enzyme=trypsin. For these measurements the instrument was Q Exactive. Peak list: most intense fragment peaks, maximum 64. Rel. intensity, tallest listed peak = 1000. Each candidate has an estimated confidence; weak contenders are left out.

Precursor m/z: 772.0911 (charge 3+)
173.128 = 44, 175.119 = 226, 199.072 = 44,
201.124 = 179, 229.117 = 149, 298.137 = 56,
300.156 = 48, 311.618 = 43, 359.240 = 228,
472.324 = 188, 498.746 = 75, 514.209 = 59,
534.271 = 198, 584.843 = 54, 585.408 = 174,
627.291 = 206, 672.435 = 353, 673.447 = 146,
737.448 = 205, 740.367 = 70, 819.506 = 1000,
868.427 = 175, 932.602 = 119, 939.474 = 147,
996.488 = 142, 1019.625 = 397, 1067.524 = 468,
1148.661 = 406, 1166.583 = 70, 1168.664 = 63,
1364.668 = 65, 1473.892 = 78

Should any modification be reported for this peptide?
No modifications to list.

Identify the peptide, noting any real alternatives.
SMTGHLLGAAGAVESIFSILALR - high

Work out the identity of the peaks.
173.128 [int SI-CO]; 175.119 [y1]; 201.124 [int SI]; 229.117 [int VE]; 300.156 [int AVE]; 359.240 [y3]; 472.324 [y4]; 498.746 [b11 2+]; 514.209 [b5]; 534.271 [b12 2+]; 585.408 [y5]; 627.291 [b6]; 672.435 [y6]; 740.367 [b7]; 819.506 [y7]; 868.427 [b9]; 932.602 [y8]; 939.474 [b10]; 996.488 [b11]; 1019.625 [y9]; 1067.524 [b12]; 1148.661 [y10]; 1166.583 [b13]; 1364.668 [b15-H2O]

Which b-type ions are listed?
b5, b6, b7, b9, b10, b11, b12 and b13.